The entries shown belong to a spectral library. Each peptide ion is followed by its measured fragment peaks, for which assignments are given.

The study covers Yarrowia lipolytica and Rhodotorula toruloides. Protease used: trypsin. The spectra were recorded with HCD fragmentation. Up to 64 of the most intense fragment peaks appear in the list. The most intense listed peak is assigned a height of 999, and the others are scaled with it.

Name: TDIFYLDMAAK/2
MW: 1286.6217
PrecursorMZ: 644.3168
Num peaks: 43
117.301 19
120.081 44 immonium F
121.419 19
129.066 37
129.103 26 y1-H2O
135.429 27
135.795 21
147.113 36 y1
161.089 25
171.076 71
175.119 101
178.308 55
178.327 161
182.446 28
189.087 116 a2
193.715 29
208.014 28
217.082 365 b2
218.150 51 y2
233.165 91 internal IF-CO
261.160 81 internal IF
271.177 44 y3-H2O
289.187 58 y3
312.154 44 b3-H2O
330.166 359 b3
330.203 39
338.452 33
357.180 32
420.230 122 y4
431.231 30
515.331 94
535.256 150 y5
572.631 30
626.365 137
627.346 41
640.306 39 b5
648.342 269 y6
649.387 45
811.405 850 y7
811.574 41
958.474 999 y8
1071.556 290 y9
1196.547 33
Match probability: 99%

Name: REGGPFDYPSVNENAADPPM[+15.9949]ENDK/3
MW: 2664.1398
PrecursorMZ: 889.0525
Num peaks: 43
112.944 26
136.075 69 immonium Y
178.310 61
178.328 69
209.325 46
214.516 38
244.903 42
273.889 39
279.240 37
307.677 36
369.124 57
376.178 47 y3
423.686 233 y7²⁺
510.225 49
594.282 53 b11-H2O²⁺
617.205 44
677.800 51
712.319 58
724.825 129 b13²⁺
749.313 73 y6
759.343 433 b7
773.334 62 b14-NH3²⁺
781.836 69
782.368 356 y7-CH4SO
808.846 70 b15-NH3²⁺
817.362 151 b15²⁺
828.351 53 y7-H2O
846.366 999 y7
866.323 55
898.391 50
922.406 520 b8
961.386 111 y8
974.437 69
1032.430 154 y9
1088.465 48
1106.491 122 b10
1177.564 108 a11
1205.567 176 b11
1223.388 43
1319.611 63 b12
1354.581 75
1448.643 110 b13
1819.764 67
Match probability: 99%

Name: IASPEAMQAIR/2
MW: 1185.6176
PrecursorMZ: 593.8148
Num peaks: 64
110.070 26
120.080 41
129.102 35
136.075 23
147.111 29
157.096 62 internal SP-CO
157.133 193 a2
159.076 36 internal AS
167.080 23 internal SP-H2O
175.118 152 y1
178.322 45
185.091 74 internal SP
185.127 338 b2
199.107 58 internal PE-CO
207.112 20
215.102 50
223.106 72
227.101 80 internal PE
227.138 23
251.101 24
272.159 158 b3
288.200 39 y2
296.123 90 internal SPE-H2O
298.139 50 internal PEA
310.141 33
314.134 45 internal SPE
320.127 24
359.238 88 y3
367.159 24
381.213 31
385.172 50 internal ASPE
401.167 27
449.234 25 y8-H2O²⁺
449.724 27 y8-NH3²⁺
458.238 999 y8²⁺
484.236 25
487.297 104 y4
488.288 27
492.750 265 y9-H2O²⁺
501.755 401 y9²⁺
527.254 37
528.267 52 y10-H2O²⁺
544.773 23
584.270 20
584.808 56 precursor-H2O²⁺
589.291 40
616.349 28
618.339 176 y5
687.376 60
689.375 425 y6
695.641 20
702.377 23
758.411 61
800.416 26
818.417 319 y7
828.391 33 b8
873.438 88
915.263 24
915.469 715 y8
936.473 42
972.514 50
1002.500 428 y9
1073.539 236 y10
1087.533 45
Match probability: 99%

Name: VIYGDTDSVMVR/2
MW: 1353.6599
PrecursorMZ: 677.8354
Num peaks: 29
129.101 32
130.124 30
136.074 290 immonium Y
141.323 31
149.743 33
175.117 102 y1
178.320 142
185.163 494 a2
206.088 34
213.158 169 b2
220.847 44
249.157 121
336.117 43 internal YGD
510.610 40
539.327 88
551.580 76
571.755 68 y10²⁺
591.322 105 y5
659.352 191
706.357 79 y6
778.345 89
807.395 158 y7
826.372 74
826.870 234
833.932 56
922.425 108 y8
979.443 445 y9
1142.507 999 y10
1199.615 48
Match probability: 99%

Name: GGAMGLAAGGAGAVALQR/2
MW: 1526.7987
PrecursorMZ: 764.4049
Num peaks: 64
120.080 31
125.250 30
131.555 28
136.074 159
136.584 33
159.090 99
175.117 98 y1
178.313 124
186.086 32 b3
235.142 244
241.129 40
243.644 34
263.137 45
288.202 37
302.112 42
303.115 42
317.125 46 b4
339.887 36
356.193 37
374.145 49 b5
411.232 94
416.262 40 y3
442.211 55
444.291 69
459.235 126 a6
462.232 122
463.235 184
487.229 81 b6
487.297 80 y4
513.249 50
530.272 78 a7
539.763 57
540.255 111 b7-H2O
558.269 103 b7
578.260 48
586.359 42 y5
611.296 58 b8-H2O
618.231 91
629.307 76 b8
634.323 50
657.405 46 y6
686.338 51 b9
714.302 55
714.422 236 y7
721.406 60
741.837 109
746.333 40
747.316 85
754.869 48
755.398 55 precursor-H2O²⁺
759.883 37
785.460 127 y8
842.479 297 y9
899.500 999 y10
970.537 787 y11
1041.572 869 y12
1077.505 49
1078.507 182
1154.658 91 y13
1211.672 201 y14
1263.576 64
1264.572 456
1310.043 44
1516.283 44
Match probability: 99%